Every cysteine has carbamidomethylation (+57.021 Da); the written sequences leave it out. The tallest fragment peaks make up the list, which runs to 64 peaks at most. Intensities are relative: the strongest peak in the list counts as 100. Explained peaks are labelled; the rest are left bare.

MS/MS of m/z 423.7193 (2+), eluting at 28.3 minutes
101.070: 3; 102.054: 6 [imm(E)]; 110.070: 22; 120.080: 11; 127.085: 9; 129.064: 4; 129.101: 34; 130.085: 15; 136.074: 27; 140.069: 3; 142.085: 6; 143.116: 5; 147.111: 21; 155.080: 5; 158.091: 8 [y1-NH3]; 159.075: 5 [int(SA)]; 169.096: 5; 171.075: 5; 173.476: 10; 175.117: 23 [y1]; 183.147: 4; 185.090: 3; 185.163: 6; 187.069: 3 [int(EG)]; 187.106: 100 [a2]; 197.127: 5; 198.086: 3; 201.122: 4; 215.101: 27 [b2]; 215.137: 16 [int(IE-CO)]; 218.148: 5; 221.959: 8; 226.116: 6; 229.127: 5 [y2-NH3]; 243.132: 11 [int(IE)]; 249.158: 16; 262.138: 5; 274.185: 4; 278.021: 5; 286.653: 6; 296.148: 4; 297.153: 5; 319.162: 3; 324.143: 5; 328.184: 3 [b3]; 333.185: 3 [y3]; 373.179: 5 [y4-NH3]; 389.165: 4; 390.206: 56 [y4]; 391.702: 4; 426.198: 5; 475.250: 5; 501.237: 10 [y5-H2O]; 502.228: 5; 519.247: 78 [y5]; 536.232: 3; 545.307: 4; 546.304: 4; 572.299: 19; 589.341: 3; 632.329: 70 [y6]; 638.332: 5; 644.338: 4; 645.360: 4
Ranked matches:
#1 DVIEGSAR (99%)
PTMs: none; Matched intensity: 55%; Bonds covered: 5 of 7; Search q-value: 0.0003; Precursor neutral mass: 845.424 Da; Order not fixed by the main ion series: D1-V2, S6-A7

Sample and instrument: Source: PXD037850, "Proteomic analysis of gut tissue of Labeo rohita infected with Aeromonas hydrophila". Derived from Labeo rohita. Sample conditions: material: intestine tissue; treatment: vehicle (PBS injection); time: 48 hours post infection. Digestion: trypsin. Spectra were recorded on Orbitrap Fusion using HCD fragmentation.